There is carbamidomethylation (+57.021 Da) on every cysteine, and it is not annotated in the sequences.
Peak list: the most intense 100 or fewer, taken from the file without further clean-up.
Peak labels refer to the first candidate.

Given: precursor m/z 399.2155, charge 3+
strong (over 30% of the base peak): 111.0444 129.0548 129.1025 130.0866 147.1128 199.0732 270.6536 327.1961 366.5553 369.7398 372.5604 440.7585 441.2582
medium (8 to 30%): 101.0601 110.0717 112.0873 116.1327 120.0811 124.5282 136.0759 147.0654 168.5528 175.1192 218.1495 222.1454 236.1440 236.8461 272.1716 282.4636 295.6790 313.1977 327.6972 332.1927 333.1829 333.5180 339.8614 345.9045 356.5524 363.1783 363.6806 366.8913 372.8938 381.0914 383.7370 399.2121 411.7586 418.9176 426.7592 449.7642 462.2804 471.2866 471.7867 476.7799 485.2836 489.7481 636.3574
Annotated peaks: y1 at 147.1128; y2 at 218.1495; y3 at 332.1927; y6++ at 363.1783; b4++ at 236.1440; b8++ at 489.7481; y1-H2O at 129.1025; y1-NH3 at 130.0866; b5-H3PO4++ at 270.6536; b6-H3PO4++ at 327.1961; b7-H3PO4++ at 383.7370; b8-H3PO4++ at 440.7585; p-H3PO4+++ at 366.5553; p+++ at 399.2121; imm R-NH3 at 112.0873; b6-H3PO4++ iso1 at 327.6972; y6++ iso1 at 363.6806; p-H3PO4+++ iso1 at 366.8913; b8-H3PO4++ iso1 at 441.2582
First choice: ARRSS[Phospho]LLNAK (0.70); or ARRS[Phospho]SLLNAK (0.25)
Protein's organism: Homo sapiens

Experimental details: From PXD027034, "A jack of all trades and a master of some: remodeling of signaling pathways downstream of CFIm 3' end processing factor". The origin of the sample is Homo sapiens. Sample details: material: cultured cells (cell line). Mass spectrometer used: Q Exactive HF.